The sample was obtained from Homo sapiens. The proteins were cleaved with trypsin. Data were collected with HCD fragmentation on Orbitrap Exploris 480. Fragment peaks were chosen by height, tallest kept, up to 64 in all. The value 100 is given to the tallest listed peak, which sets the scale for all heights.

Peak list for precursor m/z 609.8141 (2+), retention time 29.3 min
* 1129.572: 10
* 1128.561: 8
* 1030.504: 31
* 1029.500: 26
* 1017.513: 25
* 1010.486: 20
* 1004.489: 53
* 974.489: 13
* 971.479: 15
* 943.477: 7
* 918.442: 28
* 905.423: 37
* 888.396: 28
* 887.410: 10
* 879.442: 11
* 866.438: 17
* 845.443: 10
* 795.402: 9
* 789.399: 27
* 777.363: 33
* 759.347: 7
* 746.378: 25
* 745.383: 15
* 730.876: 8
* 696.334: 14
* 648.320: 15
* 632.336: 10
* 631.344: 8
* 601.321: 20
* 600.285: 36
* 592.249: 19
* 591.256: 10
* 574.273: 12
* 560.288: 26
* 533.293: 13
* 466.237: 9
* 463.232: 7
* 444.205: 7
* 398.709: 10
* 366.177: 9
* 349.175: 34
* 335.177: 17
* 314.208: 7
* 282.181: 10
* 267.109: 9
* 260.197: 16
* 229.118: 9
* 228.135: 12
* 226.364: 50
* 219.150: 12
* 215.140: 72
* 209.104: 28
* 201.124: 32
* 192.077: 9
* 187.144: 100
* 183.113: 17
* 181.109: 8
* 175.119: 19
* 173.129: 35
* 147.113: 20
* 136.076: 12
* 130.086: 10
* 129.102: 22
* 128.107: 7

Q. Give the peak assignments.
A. 147.113 -> y1 | 260.197 -> y2 | 533.293 -> y5 | 648.320 -> y6 | 777.363 -> y7 | 905.423 -> y8 | 1004.489 -> y9 | 215.140 -> b2 | 314.208 -> b3 | 129.102 -> y1-H2O | 130.086 -> y1-NH3 | 759.347 -> y7-H2O | 887.410 -> y8-H2O | 888.396 -> y8-NH3 | 444.205 -> y8-H2O++ | 187.144 -> a2

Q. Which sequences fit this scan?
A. TLVQEDSADLK [almost certain]